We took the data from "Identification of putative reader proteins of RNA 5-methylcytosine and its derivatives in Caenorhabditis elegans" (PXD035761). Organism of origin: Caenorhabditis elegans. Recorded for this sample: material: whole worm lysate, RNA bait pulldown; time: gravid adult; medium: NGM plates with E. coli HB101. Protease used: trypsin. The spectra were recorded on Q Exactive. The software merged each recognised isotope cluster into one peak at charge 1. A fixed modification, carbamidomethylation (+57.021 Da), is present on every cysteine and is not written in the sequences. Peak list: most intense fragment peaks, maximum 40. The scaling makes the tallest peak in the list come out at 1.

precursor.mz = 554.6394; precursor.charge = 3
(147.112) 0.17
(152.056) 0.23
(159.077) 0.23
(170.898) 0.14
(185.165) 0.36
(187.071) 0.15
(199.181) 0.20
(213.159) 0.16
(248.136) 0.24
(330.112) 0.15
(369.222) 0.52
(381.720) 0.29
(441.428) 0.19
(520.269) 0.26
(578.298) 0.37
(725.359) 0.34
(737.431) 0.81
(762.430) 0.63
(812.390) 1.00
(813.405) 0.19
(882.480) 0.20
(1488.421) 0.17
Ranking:
1. LLREPQLSFCTGLK	probable
Modifications: only the fixed ones
Molecular formula: C74H124N20O21S
Theoretical neutral mass: 1660.8971 Da
Error: -0.4 ppm
Organism: Caenorhabditis elegans
Stretches of unproven order: L1-Q6, C10-L13
What each peak is:
(147.112) 0.17 (y1)
(152.056) 0.23 (?)
(159.077) 0.23 (int(TG))
(170.898) 0.14 (?)
(185.165) 0.36 (?)
(187.071) 0.15 (?)
(199.181) 0.20 (a2)
(213.159) 0.16 (?)
(248.136) 0.24 (?)
(330.112) 0.15 (?)
(369.222) 0.52 (b6^2+)
(381.720) 0.29 (?)
(441.428) 0.19 (?)
(520.269) 0.26 (?)
(578.298) 0.37 (y5)
(725.359) 0.34 (y6)
(737.431) 0.81 (b6)
(762.430) 0.63 (?)
(812.390) 1.00 (y7)
(813.405) 0.19 (?)
(882.480) 0.20 (?)
(1488.421) 0.17 (?)